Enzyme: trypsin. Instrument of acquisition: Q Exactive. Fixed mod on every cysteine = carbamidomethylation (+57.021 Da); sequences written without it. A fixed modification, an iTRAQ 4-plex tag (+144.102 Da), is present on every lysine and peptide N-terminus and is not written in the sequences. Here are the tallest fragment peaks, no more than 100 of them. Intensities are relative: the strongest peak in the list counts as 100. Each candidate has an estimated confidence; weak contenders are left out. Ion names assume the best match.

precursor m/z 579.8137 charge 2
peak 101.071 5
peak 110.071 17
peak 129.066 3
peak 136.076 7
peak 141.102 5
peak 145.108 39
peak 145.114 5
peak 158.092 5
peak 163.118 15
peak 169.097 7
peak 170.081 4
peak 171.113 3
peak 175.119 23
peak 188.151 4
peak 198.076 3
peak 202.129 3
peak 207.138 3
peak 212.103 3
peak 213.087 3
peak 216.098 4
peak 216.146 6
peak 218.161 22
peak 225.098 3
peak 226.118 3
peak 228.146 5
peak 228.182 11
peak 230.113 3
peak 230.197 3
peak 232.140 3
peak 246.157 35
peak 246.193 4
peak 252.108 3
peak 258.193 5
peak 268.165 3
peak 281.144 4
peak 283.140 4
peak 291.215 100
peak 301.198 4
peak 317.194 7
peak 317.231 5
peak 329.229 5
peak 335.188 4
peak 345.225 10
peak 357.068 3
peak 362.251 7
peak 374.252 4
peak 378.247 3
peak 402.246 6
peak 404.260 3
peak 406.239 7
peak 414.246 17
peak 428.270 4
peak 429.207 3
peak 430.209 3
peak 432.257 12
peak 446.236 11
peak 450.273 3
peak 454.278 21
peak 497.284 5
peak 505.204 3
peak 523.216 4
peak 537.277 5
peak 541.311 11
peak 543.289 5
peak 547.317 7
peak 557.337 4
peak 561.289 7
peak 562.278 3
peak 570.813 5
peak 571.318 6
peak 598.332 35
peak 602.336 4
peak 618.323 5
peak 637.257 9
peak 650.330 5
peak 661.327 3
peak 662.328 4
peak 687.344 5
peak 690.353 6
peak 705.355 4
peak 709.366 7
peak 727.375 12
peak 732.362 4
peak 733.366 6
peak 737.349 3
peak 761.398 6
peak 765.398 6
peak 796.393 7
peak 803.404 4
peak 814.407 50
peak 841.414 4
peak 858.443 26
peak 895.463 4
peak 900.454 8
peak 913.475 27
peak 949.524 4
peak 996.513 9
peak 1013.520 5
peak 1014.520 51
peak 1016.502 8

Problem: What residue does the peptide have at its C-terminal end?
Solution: Lysine [K].

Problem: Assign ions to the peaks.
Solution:
- 291.215: y1
- 454.278: y2
- 541.311: y3
- 598.332: y4
- 727.375: y5
- 814.407: y6
- 913.475: y7
- 246.157: b1
- 345.225: b2
- 432.257: b3
- 618.323: b5
- 705.355: b6
- 709.366: y5-18
- 796.393: y6-18
- 895.463: y7-18
- 414.246: b3-18
- 543.289: b4-18
- 687.344: b6-18
- 218.161: a1
- 317.231: a2
- 404.260: a3
- 570.813: precursor-18(2+)
- 136.076: Imm-Y
- 145.108: intact tag
- 571.318: precursor-18(2+) isotope

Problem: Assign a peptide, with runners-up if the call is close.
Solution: TVSEGSYK
Certainty: 0.99